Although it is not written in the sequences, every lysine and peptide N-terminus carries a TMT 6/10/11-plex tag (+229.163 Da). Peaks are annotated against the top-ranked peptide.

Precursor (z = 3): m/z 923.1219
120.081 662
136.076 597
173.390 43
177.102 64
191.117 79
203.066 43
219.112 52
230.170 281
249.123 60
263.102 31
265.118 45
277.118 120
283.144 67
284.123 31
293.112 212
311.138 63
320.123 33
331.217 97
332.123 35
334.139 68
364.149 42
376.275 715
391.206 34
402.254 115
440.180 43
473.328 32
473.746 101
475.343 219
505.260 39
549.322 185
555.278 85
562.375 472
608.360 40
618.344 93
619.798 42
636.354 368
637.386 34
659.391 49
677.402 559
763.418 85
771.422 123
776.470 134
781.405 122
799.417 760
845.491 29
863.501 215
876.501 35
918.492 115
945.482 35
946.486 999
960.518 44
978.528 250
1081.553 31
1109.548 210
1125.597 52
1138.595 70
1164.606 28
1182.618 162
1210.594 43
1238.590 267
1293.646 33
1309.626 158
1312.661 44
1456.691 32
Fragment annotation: 376.275 -> y1 +K; 475.343 -> y2 +V; 562.375 -> y3 +S; 677.402 -> y4 +D; 776.470 -> y5 +V; 863.501 -> y6 +S; 978.528 -> y7 +D; 1125.597 -> y8 +F; 1182.618 -> y9 +G; 331.217 -> b1 +T; 402.254 -> b2 +A; 549.322 -> b3 +F; 636.354 -> b4 +S; 799.417 -> b5 +Y; 946.486 -> b6 +F; 1109.548 -> b7 +Y; 1238.590 -> b8 +E; 1309.626 -> b9 +A; 1456.691 -> b10 +F; 659.391 -> y4-H2O; 845.491 -> y6-H2O; 960.518 -> y7-H2O; 1164.606 -> y9-H2O; 1293.646 -> y10-H2O; 618.344 -> b4-H2O; 781.405 -> b5-H2O; 608.360 -> a4; 771.422 -> a5; 918.492 -> a6; 1081.553 -> a7; 1210.594 -> a8; 191.117 -> int. AF-CO; 203.066 -> int. DS; 219.112 -> int. AF; 249.123 -> int. FE-CO; 263.102 -> int. FD; 265.118 -> int. YE-CO; 277.118 -> int. FE; 283.144 -> int. YF-CO; 293.112 -> int. YE; 311.138 -> int. YF; 320.123 -> int. GFD; 334.139 -> int. FEG; 364.149 -> int. YEA; 440.180 -> int. FYE; 120.081 -> immonium F; 136.076 -> immonium Y; 230.170 -> whole tag
Call: TAFSYFYEAFEGFDSVDSVK
How sure: almost certain, 99%
Modified residues: only the fixed ones | Molecular formula: C125[13C]8H185N23[15N]2O39 | Precursor error: -1.2 ppm | Source protein: 26S proteasome non-ATPase regulatory subunit 11 (Rpn6, Q7KLV9) | Location: 227-246 | Protein's organism: Drosophila melanogaster | Observed mass: 2766.344 Da | Order taken from the database: none

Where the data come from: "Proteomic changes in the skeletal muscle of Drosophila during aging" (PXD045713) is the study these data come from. The sample was taken from Drosophila melanogaster. The digesting enzyme was trypsin. Recorded with HCD fragmentation (instrument: Orbitrap Fusion).